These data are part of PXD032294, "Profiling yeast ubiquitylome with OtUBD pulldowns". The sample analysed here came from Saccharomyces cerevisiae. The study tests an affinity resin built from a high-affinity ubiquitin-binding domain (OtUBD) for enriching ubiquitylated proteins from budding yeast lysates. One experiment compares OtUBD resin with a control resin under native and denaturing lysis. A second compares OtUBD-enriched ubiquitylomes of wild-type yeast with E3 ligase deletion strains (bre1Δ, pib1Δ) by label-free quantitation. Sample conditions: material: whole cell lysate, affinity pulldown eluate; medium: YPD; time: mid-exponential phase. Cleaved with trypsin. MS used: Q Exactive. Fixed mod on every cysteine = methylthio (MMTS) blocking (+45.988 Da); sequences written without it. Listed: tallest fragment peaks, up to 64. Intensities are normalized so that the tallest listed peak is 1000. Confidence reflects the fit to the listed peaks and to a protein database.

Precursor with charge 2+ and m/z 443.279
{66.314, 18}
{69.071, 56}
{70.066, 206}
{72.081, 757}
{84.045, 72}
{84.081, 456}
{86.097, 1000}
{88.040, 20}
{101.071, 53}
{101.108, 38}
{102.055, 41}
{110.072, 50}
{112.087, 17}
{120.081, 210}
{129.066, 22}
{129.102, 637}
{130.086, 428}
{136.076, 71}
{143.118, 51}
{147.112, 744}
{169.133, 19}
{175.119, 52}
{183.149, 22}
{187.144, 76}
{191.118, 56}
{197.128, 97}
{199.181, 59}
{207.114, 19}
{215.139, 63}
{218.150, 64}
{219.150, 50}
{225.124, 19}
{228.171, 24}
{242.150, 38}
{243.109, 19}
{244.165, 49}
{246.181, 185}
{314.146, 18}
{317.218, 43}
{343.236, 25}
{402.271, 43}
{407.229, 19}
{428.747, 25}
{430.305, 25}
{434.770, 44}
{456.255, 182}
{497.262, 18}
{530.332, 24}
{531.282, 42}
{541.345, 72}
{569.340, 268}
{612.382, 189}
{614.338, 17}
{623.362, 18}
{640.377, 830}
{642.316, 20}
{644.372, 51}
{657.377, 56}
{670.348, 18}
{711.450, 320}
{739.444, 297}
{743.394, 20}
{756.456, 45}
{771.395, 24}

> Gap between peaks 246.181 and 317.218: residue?
A gap of 71.037 fits alanine (A), residue mass 71.037.

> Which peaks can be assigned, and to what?
72.08 [imm(V)] | 84.05 [imm(E-H2O)] | 84.08 [imm(K-NH3)] | 86.10 [imm(L/I)] | 101.11 [imm(K)] | 102.06 [imm(E)] | 112.09 [imm(R-NH3)] | 129.10 [y1-H2O] | 130.09 [y1-NH3] | 147.11 [y1] | 228.17 [y2-H2O] | 246.18 [y2] | 317.22 [y3] | 430.31 [y4] | 434.77 [prec-NH3++] | 456.26 [b4] | 541.35 [a5] | 569.34 [b5] | 612.38 [a6] | 640.38 [b6] | 711.45 [a7] | 739.44 [b7]

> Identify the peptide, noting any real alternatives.
1. RVAELAVK - 99%

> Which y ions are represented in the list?
y1, y2, y3 and y4.

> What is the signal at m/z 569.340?
The peak at m/z 569.340 is the ion b5, which here means the first 5 residues (RVAEL), charge 1+.